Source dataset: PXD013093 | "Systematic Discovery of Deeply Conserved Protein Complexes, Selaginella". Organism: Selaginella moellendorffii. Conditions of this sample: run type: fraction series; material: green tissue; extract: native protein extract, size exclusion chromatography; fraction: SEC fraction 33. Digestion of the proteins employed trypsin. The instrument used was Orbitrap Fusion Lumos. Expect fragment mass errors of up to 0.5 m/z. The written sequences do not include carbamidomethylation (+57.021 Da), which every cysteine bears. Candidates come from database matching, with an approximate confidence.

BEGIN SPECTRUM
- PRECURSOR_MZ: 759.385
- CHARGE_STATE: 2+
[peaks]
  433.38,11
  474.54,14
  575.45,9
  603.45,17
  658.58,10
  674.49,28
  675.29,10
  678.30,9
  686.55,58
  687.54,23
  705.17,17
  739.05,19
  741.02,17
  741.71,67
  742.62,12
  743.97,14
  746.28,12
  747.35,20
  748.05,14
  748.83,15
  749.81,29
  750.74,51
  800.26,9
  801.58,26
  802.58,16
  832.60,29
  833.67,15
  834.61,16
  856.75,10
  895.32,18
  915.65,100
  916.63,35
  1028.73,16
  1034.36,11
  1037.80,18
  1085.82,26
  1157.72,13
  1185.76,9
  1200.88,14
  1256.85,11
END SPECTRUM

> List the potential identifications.
LGFDGINDPDIVSR
Confidence: 99%
Other candidates: none close

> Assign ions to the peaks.
433.38 -> b4, 474.54 -> y4, 575.45 -> a6, 603.45 -> b6, 674.49 -> y12^2, 686.55 -> y6, 687.54 -> y6+i, 750.74 -> precursor-H2O^2, 801.58 -> y7, 802.58 -> y7+i, 832.60 -> b8, 833.67 -> b8+i, 915.65 -> y8, 916.63 -> y8+i, 1028.73 -> y9, 1085.82 -> y10, 1157.72 -> b11, 1200.88 -> y11, 1256.85 -> b12

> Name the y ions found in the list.
y4, y6, y7, y8, y9, y10, y11 and y12.

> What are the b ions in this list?
b4, b6, b8, b11 and b12.

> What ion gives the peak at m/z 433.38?
The ion at m/z 433.38 is b4, corresponding to the first 4 residues (LGFD), charge 1+.

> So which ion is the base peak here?
m/z 915.65 is labelled y8, which refers to the last 8 residues (NDPDIVSR), charge 1+.